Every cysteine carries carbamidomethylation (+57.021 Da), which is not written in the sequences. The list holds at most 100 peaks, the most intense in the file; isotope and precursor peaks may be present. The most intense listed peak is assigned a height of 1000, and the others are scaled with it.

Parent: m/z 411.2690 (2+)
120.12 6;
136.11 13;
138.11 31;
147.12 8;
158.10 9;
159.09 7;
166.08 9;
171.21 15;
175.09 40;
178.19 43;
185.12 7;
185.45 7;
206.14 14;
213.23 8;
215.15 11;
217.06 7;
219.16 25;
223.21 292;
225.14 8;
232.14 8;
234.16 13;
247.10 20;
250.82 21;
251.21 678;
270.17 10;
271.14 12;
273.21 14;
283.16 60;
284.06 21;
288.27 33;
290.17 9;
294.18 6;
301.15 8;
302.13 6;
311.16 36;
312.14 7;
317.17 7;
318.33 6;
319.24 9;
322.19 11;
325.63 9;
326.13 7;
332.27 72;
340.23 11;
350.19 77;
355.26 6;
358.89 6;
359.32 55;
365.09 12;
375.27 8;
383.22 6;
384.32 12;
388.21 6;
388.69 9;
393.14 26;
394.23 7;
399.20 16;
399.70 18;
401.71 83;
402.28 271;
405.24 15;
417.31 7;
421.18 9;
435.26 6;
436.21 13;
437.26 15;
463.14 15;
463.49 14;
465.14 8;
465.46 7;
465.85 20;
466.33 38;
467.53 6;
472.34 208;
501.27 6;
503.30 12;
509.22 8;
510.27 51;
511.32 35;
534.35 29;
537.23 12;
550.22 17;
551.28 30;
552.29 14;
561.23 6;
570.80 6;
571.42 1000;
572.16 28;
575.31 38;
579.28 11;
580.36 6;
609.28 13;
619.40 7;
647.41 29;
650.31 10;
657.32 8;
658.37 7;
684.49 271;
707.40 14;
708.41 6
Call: HLVLAIR
Assignment confidence: medium, 70%
Could also be: HLVLALR [very low, 25%]
I/L variants: identical fragment masses.
Observed mass: 820.523 Da
What each peak is for the leading candidate: 571.42 is y5 | 251.21 is b2 | 223.21 is a2 | 402.28 is prec-H2O++ | 684.49 is y6 | 472.34 is y4 | 350.19 is b3 | 332.27 is b3-H2O | 359.32 is y3 | 175.09 is y1 | 288.27 is y2 | 534.35 is b5 | 647.41 is b6

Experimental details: This one is from Prymnesium parvum. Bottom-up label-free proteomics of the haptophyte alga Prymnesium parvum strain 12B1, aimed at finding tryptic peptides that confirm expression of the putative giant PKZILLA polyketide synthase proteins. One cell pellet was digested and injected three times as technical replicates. Recorded for this sample: strain: 12B1; material: lyophilized cell pellet; extract: tryptic peptides (urea/SDS lysate). The peptides result from digestion with trypsin. Mass spectrometer Orbitrap Fusion, fragmentation CID. Fragments were measured at unit resolution, so match them within 0.5 m/z.